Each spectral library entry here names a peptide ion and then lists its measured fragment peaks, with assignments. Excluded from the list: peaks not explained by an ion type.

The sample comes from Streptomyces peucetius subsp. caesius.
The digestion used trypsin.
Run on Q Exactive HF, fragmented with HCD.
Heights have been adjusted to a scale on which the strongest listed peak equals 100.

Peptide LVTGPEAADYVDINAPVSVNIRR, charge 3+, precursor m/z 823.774
[
175.119(45) (y1);
185.165(100) (a2);
197.128(12) (internal PV);
199.107(15) (internal PE-CO);
201.123(14) (internal VT);
213.160(57) (b2);
227.103(25) (internal PE);
284.125(16) (internal GPE);
298.141(22) (internal PEA);
353.217(11) (b4-H2O);
619.870(69) (y11++);
727.417(13) (y6-NH3);
808.449(58) (y14++);
865.961(27) (y15++);
901.481(44) (y16++);
937.003(39) (y17++);
992.513(9) (y18-H2O++);
1001.529(17) (y18++);
1050.048(37) (y19++);
1078.561(34) (y20++);
1129.090(43) (y21++);
1129.586(69) (y21++ isotope);
1238.725(17) (y11)
]
Est. probability: 99%